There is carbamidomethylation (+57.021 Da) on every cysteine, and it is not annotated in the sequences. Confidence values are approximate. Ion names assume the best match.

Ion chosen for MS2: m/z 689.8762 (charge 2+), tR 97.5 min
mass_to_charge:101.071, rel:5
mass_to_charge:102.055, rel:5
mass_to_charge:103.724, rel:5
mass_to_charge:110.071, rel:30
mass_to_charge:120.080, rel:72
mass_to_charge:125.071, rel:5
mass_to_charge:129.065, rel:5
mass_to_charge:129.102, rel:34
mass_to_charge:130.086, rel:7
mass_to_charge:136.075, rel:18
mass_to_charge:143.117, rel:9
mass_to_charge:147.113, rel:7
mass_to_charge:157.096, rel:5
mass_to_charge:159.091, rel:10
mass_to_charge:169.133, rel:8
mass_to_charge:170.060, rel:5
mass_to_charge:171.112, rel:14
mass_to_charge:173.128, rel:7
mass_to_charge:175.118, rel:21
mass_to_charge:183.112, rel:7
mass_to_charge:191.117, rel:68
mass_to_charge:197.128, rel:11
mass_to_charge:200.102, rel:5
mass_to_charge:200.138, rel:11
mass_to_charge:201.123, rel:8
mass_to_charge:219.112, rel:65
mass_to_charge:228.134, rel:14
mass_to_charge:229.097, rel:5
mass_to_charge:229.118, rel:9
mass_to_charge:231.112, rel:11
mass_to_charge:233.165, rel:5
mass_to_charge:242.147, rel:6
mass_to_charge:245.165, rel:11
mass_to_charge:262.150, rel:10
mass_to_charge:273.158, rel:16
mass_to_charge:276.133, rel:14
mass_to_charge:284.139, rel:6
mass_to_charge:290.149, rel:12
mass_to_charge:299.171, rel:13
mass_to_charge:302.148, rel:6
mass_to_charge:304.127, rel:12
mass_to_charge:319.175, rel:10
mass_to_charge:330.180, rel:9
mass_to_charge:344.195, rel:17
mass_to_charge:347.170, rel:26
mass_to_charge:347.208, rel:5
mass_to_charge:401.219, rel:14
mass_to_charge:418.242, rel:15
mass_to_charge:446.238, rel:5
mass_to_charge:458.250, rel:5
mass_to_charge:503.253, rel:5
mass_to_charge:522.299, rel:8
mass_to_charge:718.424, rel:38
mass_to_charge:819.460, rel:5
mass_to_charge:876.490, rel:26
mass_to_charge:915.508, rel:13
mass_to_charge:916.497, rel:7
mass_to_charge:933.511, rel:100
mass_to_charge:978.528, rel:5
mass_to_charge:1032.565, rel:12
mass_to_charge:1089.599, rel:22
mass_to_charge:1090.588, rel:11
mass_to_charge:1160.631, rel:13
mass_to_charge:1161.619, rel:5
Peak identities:
| m/z | ion |
|---|---|
| 101.071 | internal AG-CO |
| 120.080 | F immonium |
| 129.065 | internal AG |
| 129.102 | internal GV-CO |
| 157.096 | internal GV |
| 169.133 | internal PV-CO |
| 173.128 | internal IS-CO |
| 175.118 | y1 |
| 183.112 | internal IS-H2O |
| 191.117 | a2 |
| 197.128 | internal PV |
| 201.123 | internal IS |
| 219.112 | b2 |
| 228.134 | internal AGV |
| 262.150 | y2 |
| 276.133 | internal FAG |
| 290.149 | b3 |
| 319.175 | a4 |
| 344.195 | internal PVF |
| 347.170 | b4 |
| 418.242 | a5 |
| 446.238 | b5 |
| 458.250 | y9-H2O^2 |
| 522.299 | y4 |
| 718.424 | y6 |
| 876.490 | y8 |
| 915.508 | y9-H2O |
| 933.511 | y9 |
| 1089.599 | y11 |
| 1160.631 | y12 |
Best match: AFAGVGGTPVFISR (prob. 0.99)
PTMs: none; Monoisotopic mass: 1377.7405 Da; Precursor mass error: -1.9 ppm; Order not fixed by the main ion series: A1-F2, G7-T8, P9-V10, F11-I12

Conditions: Digestion: trypsin. Data were collected with HCD fragmentation on Q Exactive.